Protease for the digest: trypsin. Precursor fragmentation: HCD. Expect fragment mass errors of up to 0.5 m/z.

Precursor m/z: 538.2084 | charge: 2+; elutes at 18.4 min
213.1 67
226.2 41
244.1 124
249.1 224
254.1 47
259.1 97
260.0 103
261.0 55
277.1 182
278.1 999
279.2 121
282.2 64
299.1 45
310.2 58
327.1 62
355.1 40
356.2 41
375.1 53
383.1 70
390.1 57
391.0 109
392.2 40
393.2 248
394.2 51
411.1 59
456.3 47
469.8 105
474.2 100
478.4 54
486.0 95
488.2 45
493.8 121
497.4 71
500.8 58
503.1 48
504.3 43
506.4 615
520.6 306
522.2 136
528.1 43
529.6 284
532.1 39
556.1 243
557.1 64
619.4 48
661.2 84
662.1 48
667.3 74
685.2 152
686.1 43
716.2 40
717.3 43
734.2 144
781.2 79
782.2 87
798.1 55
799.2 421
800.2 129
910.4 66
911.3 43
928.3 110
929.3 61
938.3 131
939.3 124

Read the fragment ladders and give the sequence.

For the precursor at m/z 538.2084 in charge state 2+, the neutral mass is 1074.402 Da.

y ions in order from the C-terminus, measured from water plus a proton (19.018):
y2 278.1: +259.1 = a gap, perhaps C(+57.02) + V, or K/Q + M
y3 393.2: +115.1 = D
y4 556.1: +162.9 = Y
y5 685.2: +129.1 = E
y6 799.2: +114.0 = N
y7 928.3: +129.1 = E
From: last y ion; to: whole peptide (MH+); difference: 147.1 = a mass that would fit F, or M(+15.99)

Beginning at a proton (1.007), read the b ions from the N-terminus:
b2 277.1: +276.1 = a gap, perhaps E + F, or E + M(+15.99), or L/I + Y
b3 391.0: +113.9 = N

What the steps support is [147.1]ENEYD[259.1]; they leave the rest open.

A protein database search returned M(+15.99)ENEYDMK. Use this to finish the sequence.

147.1: M(+15.99), 147.035 by calculation
259.1: MK, 259.135 by calculation
Calculated mass 1074.400 Da; observed 1074.402 Da.

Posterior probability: 99%
Fragment matches: [(249.1, "a2"), (259.1, "b2-H2O"), (260.0, "y2-H2O or b2-NH3"), (277.1, "b2"), (278.1, "y2"), (375.1, "y3-H2O"), (391.0, "b3"), (392.2, "b3 isotope"), (393.2, "y3"), (394.2, "y3 isotope"), (503.1, "b4-NH3"), (556.1, "y4"), (557.1, "y4 isotope"), (667.3, "y5-H2O"), (685.2, "y5"), (686.1, "y5 isotope"), (782.2, "y6-NH3"), (799.2, "y6"), (800.2, "y6 isotope"), (910.4, "y7-H2O"), (928.3, "y7")]